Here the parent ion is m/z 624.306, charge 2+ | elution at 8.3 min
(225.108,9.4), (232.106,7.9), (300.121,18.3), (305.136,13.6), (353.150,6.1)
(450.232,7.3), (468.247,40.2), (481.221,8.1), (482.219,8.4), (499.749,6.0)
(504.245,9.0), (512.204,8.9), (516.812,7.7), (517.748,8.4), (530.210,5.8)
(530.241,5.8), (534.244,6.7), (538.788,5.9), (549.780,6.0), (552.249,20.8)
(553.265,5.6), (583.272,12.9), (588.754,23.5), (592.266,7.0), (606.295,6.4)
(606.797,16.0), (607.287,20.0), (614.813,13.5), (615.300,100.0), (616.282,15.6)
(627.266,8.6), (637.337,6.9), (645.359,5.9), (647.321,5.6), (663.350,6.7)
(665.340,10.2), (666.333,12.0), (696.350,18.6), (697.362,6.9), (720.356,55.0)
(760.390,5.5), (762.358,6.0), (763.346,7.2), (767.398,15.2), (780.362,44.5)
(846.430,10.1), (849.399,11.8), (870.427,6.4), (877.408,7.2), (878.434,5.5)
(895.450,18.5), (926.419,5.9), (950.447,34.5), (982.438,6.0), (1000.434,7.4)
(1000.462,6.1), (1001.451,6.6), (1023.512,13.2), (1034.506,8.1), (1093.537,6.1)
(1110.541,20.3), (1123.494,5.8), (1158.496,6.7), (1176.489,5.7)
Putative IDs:
1) HSQQALDYGTK (confident, 99%)
Mods: none
Formula: C53H82N16O19
Intensity explained: 47%
Observed mass: 1246.597 Da
Residues whose order the peaks leave open: Y8-G9, T10-K11
Interpreted peaks: 353.150 = b3 | 450.232 = y4-H2O | 468.247 = y4 | 481.221 = b4 | 534.244 = b5-H2O | 552.249 = b5 | 583.272 = y5 | 615.300 = parent-H2O^2 | 647.321 = b6-H2O | 665.340 = b6 | 696.350 = y6 | 762.358 = b7-H2O | 763.346 = b7-NH3 | 767.398 = y7 | 780.362 = b7 | 878.434 = y8-NH3 | 895.450 = y8 | 926.419 = b8-NH3 | 982.438 = b9-H2O | 1000.462 = b9 | 1023.512 = y9 | 1093.537 = y10-NH3 | 1110.541 = y10

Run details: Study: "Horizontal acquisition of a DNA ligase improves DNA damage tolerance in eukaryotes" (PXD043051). The sample is from Adineta vaga. Recorded for this sample: material: whole animal soluble protein extract. Peptides were produced with trypsin as the protease. These spectra were measured on timsTOF Pro.